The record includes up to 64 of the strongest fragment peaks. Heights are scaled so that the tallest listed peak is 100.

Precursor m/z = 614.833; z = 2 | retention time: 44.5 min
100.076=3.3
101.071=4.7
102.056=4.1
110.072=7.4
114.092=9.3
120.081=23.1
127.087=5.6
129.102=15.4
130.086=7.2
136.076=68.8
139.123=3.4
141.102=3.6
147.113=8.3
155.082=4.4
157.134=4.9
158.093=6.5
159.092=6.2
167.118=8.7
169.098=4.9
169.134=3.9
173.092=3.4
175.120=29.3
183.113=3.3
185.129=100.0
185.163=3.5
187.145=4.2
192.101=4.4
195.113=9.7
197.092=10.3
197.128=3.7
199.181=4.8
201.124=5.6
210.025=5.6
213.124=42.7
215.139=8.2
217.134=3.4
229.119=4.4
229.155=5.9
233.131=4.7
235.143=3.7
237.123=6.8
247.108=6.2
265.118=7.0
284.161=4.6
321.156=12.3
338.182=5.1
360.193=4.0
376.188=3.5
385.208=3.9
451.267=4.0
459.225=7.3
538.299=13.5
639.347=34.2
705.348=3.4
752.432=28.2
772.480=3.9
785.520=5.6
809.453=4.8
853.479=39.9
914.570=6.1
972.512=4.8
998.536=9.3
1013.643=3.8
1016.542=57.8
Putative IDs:
1. (+42.01)-AVYTLTSLYR: 99%
Mods: acetylation on the N-terminus
Formula: C57H89N13O17
Calculated mass: 1227.6499 Da
Cleavages seen: 8 of 9
Taxon: Homo sapiens
Order taken from the database: A1-V2
Peak labels:
mz,ion
136.076,imm(Y)
158.093,y1-NH3
175.120,y1
183.113,int(SL-H2O)
185.129,a2
187.145,int(TL-CO)
195.113,b2-H2O
197.128,int(TL-H2O)
201.124,int(SL)
213.124,b2
215.139,int(TL)
237.123,int(YT-CO)
247.108,int(YT-H2O)
265.118,int(YT)
321.156,y2-NH3
338.182,y2
376.188,b3
451.267,y3
459.225,b4-H2O
538.299,y4
639.347,y5
752.432,y6
853.479,y7
998.536,y8-H2O
1016.542,y8

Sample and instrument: The analysed material came from Homo sapiens. Protease: trypsin. Acquired with HCD fragmentation.